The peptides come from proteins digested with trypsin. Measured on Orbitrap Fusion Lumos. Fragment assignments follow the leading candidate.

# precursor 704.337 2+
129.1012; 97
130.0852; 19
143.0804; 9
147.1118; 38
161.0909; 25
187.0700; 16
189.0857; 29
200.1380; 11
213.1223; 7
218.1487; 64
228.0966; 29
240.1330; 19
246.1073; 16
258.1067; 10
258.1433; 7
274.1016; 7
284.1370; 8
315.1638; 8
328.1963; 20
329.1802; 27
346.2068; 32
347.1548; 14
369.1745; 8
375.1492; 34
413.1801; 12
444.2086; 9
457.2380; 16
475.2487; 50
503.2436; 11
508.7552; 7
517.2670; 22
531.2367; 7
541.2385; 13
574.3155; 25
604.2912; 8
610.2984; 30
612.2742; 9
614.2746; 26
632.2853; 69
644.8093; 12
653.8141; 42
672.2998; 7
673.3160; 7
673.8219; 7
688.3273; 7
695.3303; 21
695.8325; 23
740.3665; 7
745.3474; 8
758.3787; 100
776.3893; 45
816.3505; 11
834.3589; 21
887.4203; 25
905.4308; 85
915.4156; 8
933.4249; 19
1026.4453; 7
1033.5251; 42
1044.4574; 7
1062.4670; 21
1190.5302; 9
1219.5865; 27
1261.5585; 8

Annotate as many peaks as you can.
147.1118 is y1; 218.1487 is y2; 346.2068 is y3; 475.2487 is y4; 574.3155 is y5; 776.3893 is y6; 905.4308 is y7; 1033.5251 is y8; 517.2670 is y8++; 1219.5865 is y10; 610.2984 is y10++; 653.8141 is y11++; 189.0857 is b2; 246.1073 is b3; 375.1492 is b4; 503.2436 is b5; 632.2853 is b6; 834.3589 is b7; 933.4249 is b8; 1062.4670 is b9; 1190.5302 is b10; 1261.5585 is b11; 129.1012 is y1-H2O; 130.0852 is y1-NH3; 200.1380 is y2-H2O; 328.1963 is y3-H2O; 329.1802 is y3-NH3; 457.2380 is y4-H2O; 758.3787 is y6-H2O; 887.4203 is y7-H2O; 508.7552 is y8-NH3++; 644.8093 is y11-H2O++; 228.0966 is b3-H2O; 614.2746 is b6-H2O; 816.3505 is b7-H2O; 915.4156 is b8-H2O; 1044.4574 is b9-H2O; 161.0909 is a2; 347.1548 is a4; 604.2912 is a6; 695.3303 is parent-H2O++; 187.0700 is int. GE; 240.1330 is int. EK-H2O; 258.1067 is int. EQ; 258.1433 is int. EK; 274.1016 is int. SGE; 315.1638 is int. GEK; 444.2086 is int. GEKE; 695.8325 is parent-H2O++ 13C

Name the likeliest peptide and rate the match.
TSGEKEW(+15.99)VEQAK
Certainty: 90%
Other candidates: none